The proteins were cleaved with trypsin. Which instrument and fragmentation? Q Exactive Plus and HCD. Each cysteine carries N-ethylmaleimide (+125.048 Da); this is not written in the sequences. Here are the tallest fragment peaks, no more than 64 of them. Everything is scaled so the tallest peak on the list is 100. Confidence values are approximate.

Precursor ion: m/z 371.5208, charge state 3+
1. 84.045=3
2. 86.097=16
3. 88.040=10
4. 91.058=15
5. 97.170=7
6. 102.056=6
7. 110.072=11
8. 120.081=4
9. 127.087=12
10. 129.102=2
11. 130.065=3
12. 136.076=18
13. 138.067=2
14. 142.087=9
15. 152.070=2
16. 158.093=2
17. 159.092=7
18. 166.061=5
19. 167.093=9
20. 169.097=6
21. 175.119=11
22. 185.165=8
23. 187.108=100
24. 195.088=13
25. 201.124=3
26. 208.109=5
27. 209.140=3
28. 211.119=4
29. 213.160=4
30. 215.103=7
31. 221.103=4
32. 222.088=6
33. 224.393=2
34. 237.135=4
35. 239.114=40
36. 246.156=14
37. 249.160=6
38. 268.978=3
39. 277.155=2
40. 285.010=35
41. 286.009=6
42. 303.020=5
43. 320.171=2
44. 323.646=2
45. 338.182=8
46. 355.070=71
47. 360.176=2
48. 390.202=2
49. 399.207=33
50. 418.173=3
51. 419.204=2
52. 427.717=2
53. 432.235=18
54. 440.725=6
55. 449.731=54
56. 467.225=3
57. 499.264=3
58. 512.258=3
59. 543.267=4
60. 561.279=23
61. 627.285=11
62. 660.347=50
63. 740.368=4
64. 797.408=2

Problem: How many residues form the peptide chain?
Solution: 9 residues in total.

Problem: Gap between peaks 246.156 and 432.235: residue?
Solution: Taking the difference yields 186.079, in agreement with tryptophan (W), residue mass 186.079.

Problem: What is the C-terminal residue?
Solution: R = arginine.

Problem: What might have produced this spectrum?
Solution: DVTHVEWAR
Match confidence: firm
Close rivals: none

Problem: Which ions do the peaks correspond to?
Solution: 175.119 y1, 246.156 y2, 432.235 y3, 561.279 y4, 660.347 y5, 797.408 y6, 399.207 y6++, 449.731 y7++, 499.264 y8++, 215.103 b2, 158.093 y1-NH3, 208.109 y3-NH3++, 543.267 y4-H2O, 390.202 y6-H2O++, 440.725 y7-H2O++, 88.040 a1, 187.108 a2, 201.124 internal VT, 209.140 internal HV-CO, 211.119 internal TH-CO, 221.103 internal TH-H2O, 237.135 internal HV, 239.114 internal TH, 320.171 internal VTH-H2O, 338.182 internal VTH, 467.225 internal THVE, 84.045 immonium E-H2O, 102.056 immonium E, 110.072 immonium H, 159.092 immonium W

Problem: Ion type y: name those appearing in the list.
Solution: y1, y2, y3, y4, y5, y6, y7 and y8.

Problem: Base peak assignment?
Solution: For m/z 187.108, the assignment is a2: the first 2 residues (DV), charge 1+, minus CO.

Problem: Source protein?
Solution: Adenylyl cyclase-associated protein (capt, Q9VPX6), residues 494 to 502.

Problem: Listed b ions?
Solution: b2.